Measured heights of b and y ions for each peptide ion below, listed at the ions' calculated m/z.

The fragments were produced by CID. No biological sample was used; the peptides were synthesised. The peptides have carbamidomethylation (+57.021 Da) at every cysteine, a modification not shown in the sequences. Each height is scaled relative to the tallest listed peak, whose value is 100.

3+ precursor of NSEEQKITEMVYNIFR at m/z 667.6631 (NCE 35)
202.082:1% = b2|218.139:1% = y3(2+)|275.161:1% = y4(2+)
322.187:19% = y2|331.125:3% = b3|356.692:4% = y5(2+)
406.227:4% = y6(2+)|415.206:3% = b7(2+)|435.271:10% = y3
460.167:9% = b4|465.730:5% = b8(2+)|471.747:4% = y7(2+)
530.251:23% = b9(2+)|536.268:23% = y8(2+)|549.314:35% = y4
586.792:23% = y9(2+)|588.226:16% = b5|595.772:68% = b10(2+)
643.334:11% = y10(2+)|645.306:92% = b11(2+)|707.382:5% = y11(2+)
712.378:100% = y5|716.321:6% = b6|726.837:11% = b12(2+)
771.411:6% = y12(2+)|783.859:8% = b13(2+)|811.446:24% = y6
829.405:7% = b7|835.932:10% = y13(2+)|840.401:41% = b14(2+)
900.453:11% = y14(2+)|913.935:21% = b15(2+)|930.453:5% = b8
942.487:9% = y7|943.969:7% = y15(2+)|1059.495:11% = b9
1071.529:4% = y8|1172.577:2% = y9|1190.536:7% = b10
1289.604:2% = b11|1452.667:1% = b12

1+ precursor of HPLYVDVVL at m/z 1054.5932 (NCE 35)
330.239:16% = y3|348.203:1% = b3|445.266:3% = y4
511.266:3% = b4|544.334:4% = y5|610.335:9% = b5
707.397:24% = y6|725.362:12% = b6|820.482:14% = y7
824.430:57% = b7|917.534:17% = y8|923.499:100% = b8

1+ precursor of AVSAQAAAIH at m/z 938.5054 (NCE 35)
269.161:1% = y2|340.198:9% = y3|411.235:23% = y4
457.241:3% = b5|482.272:48% = y5|528.278:6% = b6
599.315:17% = b7|610.331:5% = y6|670.352:83% = b8
681.368:5% = y7|768.400:16% = y8|783.436:100% = b9
867.468:4% = y9

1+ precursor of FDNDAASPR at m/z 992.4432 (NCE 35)
359.204:2% = y3|377.146:1% = b3|430.241:2% = y4
492.173:1% = b4|501.278:70% = y5|563.210:1% = b5
616.305:2% = y6|634.247:1% = b6|721.279:2% = b7
730.348:100% = y7|818.332:1% = b8|845.375:1% = y8